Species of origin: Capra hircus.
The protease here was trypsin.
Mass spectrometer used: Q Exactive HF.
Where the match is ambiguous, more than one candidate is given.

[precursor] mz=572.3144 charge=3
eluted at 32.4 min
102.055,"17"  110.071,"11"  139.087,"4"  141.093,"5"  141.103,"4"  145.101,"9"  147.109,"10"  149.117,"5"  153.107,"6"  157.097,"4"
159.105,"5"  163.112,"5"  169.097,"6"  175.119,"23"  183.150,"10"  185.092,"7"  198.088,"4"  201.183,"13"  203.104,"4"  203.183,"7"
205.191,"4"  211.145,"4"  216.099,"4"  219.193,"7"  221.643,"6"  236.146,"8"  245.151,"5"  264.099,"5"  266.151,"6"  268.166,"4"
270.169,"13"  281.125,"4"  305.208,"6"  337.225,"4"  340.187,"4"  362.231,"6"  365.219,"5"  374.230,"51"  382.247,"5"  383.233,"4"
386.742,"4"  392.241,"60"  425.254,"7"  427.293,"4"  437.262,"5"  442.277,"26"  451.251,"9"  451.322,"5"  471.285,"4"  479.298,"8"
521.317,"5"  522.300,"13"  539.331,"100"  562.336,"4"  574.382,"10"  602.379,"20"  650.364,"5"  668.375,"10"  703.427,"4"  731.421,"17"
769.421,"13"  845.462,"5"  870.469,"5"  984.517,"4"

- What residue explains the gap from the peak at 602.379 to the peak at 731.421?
  The spacing of 129.042 matches glutamate (E), whose residue mass is 129.043.

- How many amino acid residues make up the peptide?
  Residues: 13.

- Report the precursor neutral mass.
  Neutral mass = 3 × (m/z − 1.00728) = 1713.921 Da.

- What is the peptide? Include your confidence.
  [iTRAQ8plex]-SPIENTTEPPAVR - very high

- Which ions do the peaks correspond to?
  immonium E at 102.055; int PA-CO at 141.103; int PA at 169.097; y1 at 175.119; int PI-CO at 183.150; int TT-H2O at 185.092; int NT-H2O at 198.088; int TT at 203.104; int PI at 211.145; int NT at 216.099; y4^2 at 221.643; int PPA at 266.151; int PAV at 268.166; y5^2 at 270.169; int PIE at 340.187; int PPAV at 365.219; b1 at 392.241; y4-NH3 at 425.254; y4 at 442.277; b2-H2O at 471.285; y5-NH3 at 522.300; y5 at 539.331; a3 at 574.382; b3 at 602.379; y6-H2O at 650.364; y6 at 668.375; a4 at 703.427; b4 at 731.421; y7 at 769.421; b5 at 845.462; y8 at 870.469; y9 at 984.517

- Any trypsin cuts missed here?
  Zero missed sites.

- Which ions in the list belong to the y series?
  y1, y4, y5, y6, y7, y8 and y9.

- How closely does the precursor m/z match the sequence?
  m/z calculated: 572.3141. Resulting error: +0.6 ppm.

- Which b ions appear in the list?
  b1, b3, b4 and b5.